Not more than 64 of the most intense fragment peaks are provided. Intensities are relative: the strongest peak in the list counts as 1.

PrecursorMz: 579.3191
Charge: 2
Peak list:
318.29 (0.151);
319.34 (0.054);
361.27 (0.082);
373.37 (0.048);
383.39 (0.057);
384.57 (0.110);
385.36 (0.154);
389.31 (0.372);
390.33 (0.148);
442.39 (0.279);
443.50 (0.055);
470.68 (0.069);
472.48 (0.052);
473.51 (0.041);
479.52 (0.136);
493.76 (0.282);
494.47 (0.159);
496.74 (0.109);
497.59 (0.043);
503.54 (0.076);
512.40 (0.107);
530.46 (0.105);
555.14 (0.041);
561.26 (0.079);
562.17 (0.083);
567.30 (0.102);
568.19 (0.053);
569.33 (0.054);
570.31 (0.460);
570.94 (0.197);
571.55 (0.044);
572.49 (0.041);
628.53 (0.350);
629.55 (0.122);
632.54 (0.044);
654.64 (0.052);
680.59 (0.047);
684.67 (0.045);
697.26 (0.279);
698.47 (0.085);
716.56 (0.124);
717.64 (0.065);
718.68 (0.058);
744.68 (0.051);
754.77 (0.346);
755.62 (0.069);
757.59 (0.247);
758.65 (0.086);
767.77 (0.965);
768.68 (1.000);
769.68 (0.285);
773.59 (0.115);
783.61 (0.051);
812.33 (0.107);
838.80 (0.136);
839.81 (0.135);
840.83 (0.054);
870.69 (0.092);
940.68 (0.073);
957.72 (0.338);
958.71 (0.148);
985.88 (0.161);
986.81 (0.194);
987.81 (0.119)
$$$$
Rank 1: SLSLEWGPIR 99%
Error: -0.4 ppm
Explained intensity: 32%
Bonds covered: 5 of 9
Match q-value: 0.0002
Order not fixed by the main ion series: S1-L2, S3-L4, P8-R10
Peak identities: a4 at 373.37 | b4-H2O at 383.39 | y3 at 385.36 | y4 at 442.39 | y4 M+1 at 443.50 | y8++ at 479.52 | b5-H2O at 512.40 | b5 at 530.46 | precursor-H2O++ at 570.31 | y5 at 628.53 | y5 M+1 at 629.55 | b6 at 716.56 | b6 M+1 at 717.64 | y6 at 757.59 | y6 M+1 at 758.65 | b7 at 773.59 | y7 or b8 at 870.69 | y8-NH3 at 940.68 | y8 at 957.72 | y8 M+1 at 958.71

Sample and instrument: The sample was obtained from Selaginella moellendorffii. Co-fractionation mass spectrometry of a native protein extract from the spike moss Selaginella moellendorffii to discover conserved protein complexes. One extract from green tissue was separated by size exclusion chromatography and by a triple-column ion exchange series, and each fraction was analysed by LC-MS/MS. Recorded for this sample: run type: fraction series; material: green tissue; extract: native protein extract, size exclusion chromatography; fraction: SEC fraction 23. For digestion, trypsin was used. Instrument: Orbitrap Fusion Lumos. Fragments were measured at unit resolution, so match them within 0.5 m/z.